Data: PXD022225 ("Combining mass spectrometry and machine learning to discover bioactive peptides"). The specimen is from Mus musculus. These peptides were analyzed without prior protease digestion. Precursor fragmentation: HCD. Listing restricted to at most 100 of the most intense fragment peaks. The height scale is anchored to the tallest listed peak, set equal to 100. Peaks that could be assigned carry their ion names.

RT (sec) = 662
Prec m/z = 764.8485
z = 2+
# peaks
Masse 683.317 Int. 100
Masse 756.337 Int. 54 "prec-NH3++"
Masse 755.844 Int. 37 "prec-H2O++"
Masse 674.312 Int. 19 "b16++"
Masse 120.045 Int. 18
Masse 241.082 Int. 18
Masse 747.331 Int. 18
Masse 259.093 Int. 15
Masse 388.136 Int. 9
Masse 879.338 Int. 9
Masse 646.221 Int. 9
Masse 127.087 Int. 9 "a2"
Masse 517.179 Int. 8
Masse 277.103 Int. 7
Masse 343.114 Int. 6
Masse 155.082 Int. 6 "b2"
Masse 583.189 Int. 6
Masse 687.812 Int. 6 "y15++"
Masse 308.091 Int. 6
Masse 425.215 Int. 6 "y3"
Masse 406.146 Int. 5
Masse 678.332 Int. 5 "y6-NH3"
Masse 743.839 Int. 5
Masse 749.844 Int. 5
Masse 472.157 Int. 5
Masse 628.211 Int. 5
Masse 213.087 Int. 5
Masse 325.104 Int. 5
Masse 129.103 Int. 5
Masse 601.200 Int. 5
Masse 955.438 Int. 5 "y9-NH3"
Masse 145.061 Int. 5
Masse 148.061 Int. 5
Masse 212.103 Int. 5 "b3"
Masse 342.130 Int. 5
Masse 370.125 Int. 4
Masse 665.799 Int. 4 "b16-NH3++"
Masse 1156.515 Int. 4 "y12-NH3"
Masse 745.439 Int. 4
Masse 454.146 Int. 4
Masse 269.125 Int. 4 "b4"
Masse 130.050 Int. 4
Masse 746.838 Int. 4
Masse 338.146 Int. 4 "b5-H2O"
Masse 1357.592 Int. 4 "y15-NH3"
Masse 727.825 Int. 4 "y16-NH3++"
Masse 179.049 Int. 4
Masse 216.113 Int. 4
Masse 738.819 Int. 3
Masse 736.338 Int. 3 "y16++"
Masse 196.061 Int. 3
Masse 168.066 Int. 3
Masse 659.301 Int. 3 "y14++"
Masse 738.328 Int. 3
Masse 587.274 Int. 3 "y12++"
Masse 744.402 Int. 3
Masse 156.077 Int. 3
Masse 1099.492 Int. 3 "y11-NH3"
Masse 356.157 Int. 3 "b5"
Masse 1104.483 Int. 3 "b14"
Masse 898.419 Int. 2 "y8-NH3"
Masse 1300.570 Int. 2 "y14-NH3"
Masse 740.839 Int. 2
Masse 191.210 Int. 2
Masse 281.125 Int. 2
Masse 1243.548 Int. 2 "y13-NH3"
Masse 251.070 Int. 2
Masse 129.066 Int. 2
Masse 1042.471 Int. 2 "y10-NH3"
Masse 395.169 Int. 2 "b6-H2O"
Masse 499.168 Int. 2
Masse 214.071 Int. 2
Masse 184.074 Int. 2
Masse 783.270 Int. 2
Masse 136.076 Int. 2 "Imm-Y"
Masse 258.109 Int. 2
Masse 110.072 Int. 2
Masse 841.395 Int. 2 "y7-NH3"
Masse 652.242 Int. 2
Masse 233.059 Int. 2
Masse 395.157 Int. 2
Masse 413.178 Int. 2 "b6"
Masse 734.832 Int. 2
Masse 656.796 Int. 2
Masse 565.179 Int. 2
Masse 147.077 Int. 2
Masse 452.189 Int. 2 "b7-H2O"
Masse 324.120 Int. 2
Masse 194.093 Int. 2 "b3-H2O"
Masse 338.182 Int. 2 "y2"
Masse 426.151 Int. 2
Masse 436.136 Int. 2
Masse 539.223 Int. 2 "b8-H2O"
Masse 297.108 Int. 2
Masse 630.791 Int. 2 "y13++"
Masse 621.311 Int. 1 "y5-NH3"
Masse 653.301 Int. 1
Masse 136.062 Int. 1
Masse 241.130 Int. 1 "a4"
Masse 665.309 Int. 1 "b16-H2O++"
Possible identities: {"GPGGSGGSGGYGGRSRY": "99%"}
Modifications: none
Elemental formula: C62H93N23O23
Precursor error: +0.6 ppm
Intensity explained: 37%
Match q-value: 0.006
Protein: Heterogeneous nuclear ribonucleoproteins A2/B1 (Hnrnpa2b1, O88569)
Position in protein: 337-353
Species: Mus musculus
Precursor neutral mass: 1527.682 Da
Stretches of unproven order: G7-R14